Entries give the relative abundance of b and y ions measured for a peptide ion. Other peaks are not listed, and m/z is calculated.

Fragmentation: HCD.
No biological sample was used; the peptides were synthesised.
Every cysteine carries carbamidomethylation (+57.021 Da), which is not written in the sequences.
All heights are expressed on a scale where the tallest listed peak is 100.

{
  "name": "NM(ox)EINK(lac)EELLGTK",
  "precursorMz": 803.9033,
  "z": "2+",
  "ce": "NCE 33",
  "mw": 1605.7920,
  "data": [[1103.594,100,"y9+"],[262.086,86,"b2+"],[391.128,68,"b3+"],[305.182,59,"y3+"],[1216.678,50,"y10+"],[1345.721,46,"y11+"],[789.435,46,"y7+"],[989.551,36,"y8+"],[660.393,35,"y6+"],[418.266,34,"y4+"],[531.350,24,"y5+"],[147.113,18,"y1+"],[504.212,12,"b4+"],[248.160,8,"y2+"],[818.371,4,"b6+"],[618.255,4,"b5+"]]
}

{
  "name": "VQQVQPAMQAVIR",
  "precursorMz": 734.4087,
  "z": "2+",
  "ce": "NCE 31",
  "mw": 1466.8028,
  "data": [[885.497,100,"y8+"],[356.193,68,"b3+"],[228.134,51,"b2+"],[1013.556,47,"y9+"],[1112.625,27,"y10+"],[175.119,18,"y1+"],[455.261,14,"b4+"],[1240.683,13,"y11+"],[443.252,9,"y8++"],[359.207,7,"y6++"],[458.309,5,"y4+"],[583.320,5,"b5+"],[717.408,5,"y6+"],[586.367,5,"y5+"],[288.203,4,"y2+"],[1010.509,2,"b9+"],[387.271,2,"y3+"],[788.445,1,"y7+"],[680.373,1,"b6+"],[1180.614,1,"b11+"]]
}

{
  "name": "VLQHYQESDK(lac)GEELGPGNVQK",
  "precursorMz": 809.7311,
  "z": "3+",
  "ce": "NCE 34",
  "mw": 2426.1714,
  "data": [[699.378,100,"y7+"],[642.357,55,"y6+"],[1100.501,40,"b9+"],[812.462,31,"y8+"],[769.399,21,"b6+"],[1127.569,21,"y11+"],[898.442,20,"b7+"],[1300.617,18,"b10+"],[941.505,15,"y9+"],[641.341,14,"b5+"],[321.682,13,"y6++"],[275.171,11,"y2+"],[147.113,10,"y1+"],[1357.638,10,"b11+"],[478.277,10,"b4+"],[985.474,8,"b8+"],[1615.724,7,"b13+"],[488.283,7,"y4+"],[374.240,6,"y3+"],[350.193,6,"y7++"],[1070.548,6,"y10+"],[664.346,5,"y12++"],[213.160,5,"b2+"],[545.304,4,"y5+"],[341.218,4,"b3+"]]
}

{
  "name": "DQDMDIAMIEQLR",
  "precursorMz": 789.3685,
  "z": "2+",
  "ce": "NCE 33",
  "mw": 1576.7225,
  "data": [[860.466,100,"y7+"],[359.120,65,"b3+"],[789.429,58,"y6+"],[1088.577,56,"y9+"],[244.093,49,"b2+"],[973.550,44,"y8+"],[1334.644,35,"y11+"],[658.388,34,"y5+"],[175.119,30,"y1+"],[545.304,25,"y4+"],[1219.617,22,"y10+"],[416.262,18,"y3+"],[605.187,13,"b5+"],[288.203,10,"y2+"],[490.160,7,"b4+"],[718.271,2,"b6+"],[920.349,1,"b8+"]]
}

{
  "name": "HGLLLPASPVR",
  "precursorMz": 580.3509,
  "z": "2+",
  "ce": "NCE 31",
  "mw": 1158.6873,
  "data": [[175.119,100,"y1+"],[626.362,45,"y6+"],[195.088,27,"b2+"],[421.256,25,"b4+"],[1022.636,22,"y10+"],[534.340,17,"b5+"],[308.172,16,"b3+"],[852.530,11,"y8+"],[739.446,10,"y7+"],[965.614,7,"y9+"],[370.227,2,"y7++"],[274.187,1,"y2+"]]
}

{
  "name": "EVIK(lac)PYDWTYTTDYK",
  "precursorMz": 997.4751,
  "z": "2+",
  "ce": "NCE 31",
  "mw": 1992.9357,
  "data": [[229.118,100,"b2+"],[1452.632,68,"y11+"],[310.176,25,"y2+"],[1077.489,22,"y8+"],[342.202,22,"b3+"],[891.409,20,"y7+"],[627.298,18,"y5+"],[790.362,18,"y6+"],[542.318,14,"b4+"],[1192.516,10,"y9+"],[147.113,10,"y1+"],[826.878,10,"y12++"],[726.820,8,"y11++"],[1355.579,7,"y10+"],[425.203,6,"y3+"],[1652.748,4,"y12+"],[639.371,1,"b5+"],[883.420,1,"y13++"],[1367.652,1,"b10+"],[1765.832,1,"y13+"],[924.422,1,"b14++"],[684.330,1,"b10++"],[1468.699,1,"b11+"],[1204.589,1,"b9+"]]
}

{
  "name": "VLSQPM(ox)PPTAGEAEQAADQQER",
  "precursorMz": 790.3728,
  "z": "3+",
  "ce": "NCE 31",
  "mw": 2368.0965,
  "data": [[675.306,100,"y5+"],[746.343,83,"y6+"],[175.119,74,"y1+"],[213.160,69,"b2+"],[560.279,66,"y4+"],[817.380,66,"y7+"],[672.339,45,"b6+"],[945.438,35,"y8+"],[1074.481,23,"y9+"],[304.162,20,"y2+"],[849.390,19,"y16++"],[428.250,14,"b4+"],[432.220,14,"y3+"],[300.192,9,"b3+"],[1331.582,7,"y12+"],[1224.593,7,"b12+"],[1038.529,6,"b10+"],[473.223,6,"y8++"],[866.444,5,"b8+"],[967.492,5,"b9+"],[1424.673,4,"b14+"],[1145.518,3,"y10+"],[1035.463,2,"y19++"],[1697.773,2,"y16+"],[373.675,1,"y6++"],[280.643,1,"y4++"],[1095.550,1,"b11+"],[525.303,1,"b5+"]]
}

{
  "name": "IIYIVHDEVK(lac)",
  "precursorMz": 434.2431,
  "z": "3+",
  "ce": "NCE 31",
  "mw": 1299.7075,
  "data": [[798.399,100,"y6+"],[699.331,80,"y5+"],[537.777,59,"y8++"],[399.703,51,"y6++"],[456.245,37,"y7++"],[562.272,37,"y4+"],[911.483,34,"y7+"],[227.175,30,"b2+"],[110.071,27,"y1++"],[350.169,25,"y5++"],[594.319,24,"y9++"],[390.239,18,"b3+"],[447.245,14,"y3+"],[1074.547,12,"y8+"],[492.263,2,"b8++"],[370.229,1,"b6++"],[739.450,1,"b6+"],[602.391,1,"b5+"]]
}